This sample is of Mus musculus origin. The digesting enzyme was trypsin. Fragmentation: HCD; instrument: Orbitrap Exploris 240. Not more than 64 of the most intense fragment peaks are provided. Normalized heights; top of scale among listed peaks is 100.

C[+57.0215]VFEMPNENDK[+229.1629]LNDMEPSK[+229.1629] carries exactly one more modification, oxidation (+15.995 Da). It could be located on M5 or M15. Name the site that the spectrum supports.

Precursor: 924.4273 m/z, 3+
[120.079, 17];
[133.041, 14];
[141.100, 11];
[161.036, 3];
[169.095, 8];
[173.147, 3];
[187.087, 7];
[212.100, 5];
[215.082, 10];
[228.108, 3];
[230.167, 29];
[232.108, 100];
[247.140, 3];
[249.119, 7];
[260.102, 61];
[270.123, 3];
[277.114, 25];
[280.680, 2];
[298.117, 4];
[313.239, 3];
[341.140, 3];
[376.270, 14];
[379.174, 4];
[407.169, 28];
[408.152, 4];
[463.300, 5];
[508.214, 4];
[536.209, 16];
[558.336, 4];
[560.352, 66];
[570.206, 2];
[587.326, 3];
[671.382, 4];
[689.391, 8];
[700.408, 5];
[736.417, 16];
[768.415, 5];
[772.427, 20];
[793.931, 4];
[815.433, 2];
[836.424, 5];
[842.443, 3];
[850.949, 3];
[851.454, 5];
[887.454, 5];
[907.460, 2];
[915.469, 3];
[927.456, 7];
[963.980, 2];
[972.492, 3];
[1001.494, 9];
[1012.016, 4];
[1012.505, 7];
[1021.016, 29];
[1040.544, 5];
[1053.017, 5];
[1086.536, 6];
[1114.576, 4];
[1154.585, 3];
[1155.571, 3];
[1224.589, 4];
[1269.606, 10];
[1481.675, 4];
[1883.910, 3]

It sits on M15: C[+57.0215]VFEMPNENDK[+229.1629]LNDM[+15.9949]EPSK[+229.1629]. When tested against y9++ at 768.415, y5 at 836.424 and y14++ at 1053.017, the placement at M15 holds and the placement at M5 does not.

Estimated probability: 99%
Fragment assignments: 376.27: y1 +K[+229.1629] | 463.30: y2 +S | 560.35: y3 +P | 280.68: y3++ | 689.39: y4 +E | 836.42: y5 +M[+15.9949] | 768.42: y9++ | 1053.02: y14++ | 260.10: b2 +C[+57.0215]V | 407.17: b3 +F | 536.21: b4 +E | 671.38: y4-H2O | 772.43: y5-CH4SO | 887.45: y6-CH4SO | 1001.49: y7-CH4SO | 1114.58: y8-CH4SO | 736.42: y9-CH4SO++ | 1021.02: y14-CH4SO++ | 133.04: a1 | 232.11: a2 | 379.17: a3 | 508.21: a4 | 212.10: int PN | 247.14: int VF | 249.12: int FE-CO | 277.11: int FE | 341.14: int PNE | 408.15: int FEM | 570.21: int PNEND | 587.33: int NDK[+229.1629] | 700.41: int NDK[+229.1629]L | 927.46: int PNENDK[+229.1629] | 120.08: Imm-F | 230.17: tag ion